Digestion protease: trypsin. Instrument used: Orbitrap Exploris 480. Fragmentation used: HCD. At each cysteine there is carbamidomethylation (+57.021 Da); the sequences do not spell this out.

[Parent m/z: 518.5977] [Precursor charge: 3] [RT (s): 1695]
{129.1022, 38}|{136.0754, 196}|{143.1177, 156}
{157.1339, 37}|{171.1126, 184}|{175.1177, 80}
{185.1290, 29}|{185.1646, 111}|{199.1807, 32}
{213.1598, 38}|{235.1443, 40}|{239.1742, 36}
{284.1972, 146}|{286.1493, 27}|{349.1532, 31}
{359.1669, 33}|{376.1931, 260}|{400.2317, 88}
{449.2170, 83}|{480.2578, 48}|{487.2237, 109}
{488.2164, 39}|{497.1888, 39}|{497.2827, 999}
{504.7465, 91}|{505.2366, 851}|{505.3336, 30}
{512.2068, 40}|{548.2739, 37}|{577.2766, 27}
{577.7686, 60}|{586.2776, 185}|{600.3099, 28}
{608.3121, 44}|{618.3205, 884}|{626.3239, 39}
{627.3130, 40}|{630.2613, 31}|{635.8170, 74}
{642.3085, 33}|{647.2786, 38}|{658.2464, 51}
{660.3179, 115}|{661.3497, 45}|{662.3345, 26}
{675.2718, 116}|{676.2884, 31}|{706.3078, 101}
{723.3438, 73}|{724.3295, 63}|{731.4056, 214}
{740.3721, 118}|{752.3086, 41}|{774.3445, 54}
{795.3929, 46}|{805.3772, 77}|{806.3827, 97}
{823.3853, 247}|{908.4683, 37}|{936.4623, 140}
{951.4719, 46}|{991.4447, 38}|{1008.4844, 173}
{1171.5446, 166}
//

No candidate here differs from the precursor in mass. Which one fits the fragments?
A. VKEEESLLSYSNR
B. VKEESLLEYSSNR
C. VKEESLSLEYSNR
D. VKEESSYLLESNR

D

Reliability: 99%
What each peak is: 175.1177 y1 +R, 376.1931 y3 +SN, 505.2366 y4 +E, 618.3205 y5 +L, 731.4056 y6 +L, 660.3179 b6, 823.3853 b7 +Y, 936.4623 b8 +L, 359.1669 y3-NH3, 487.2237 y4-H2O, 488.2164 y4-NH3, 600.3099 y5-H2O, 642.3085 b6-H2O, 805.3772 b7-H2O, 795.3929 a7, 908.4683 a8, 136.0754 immonium Y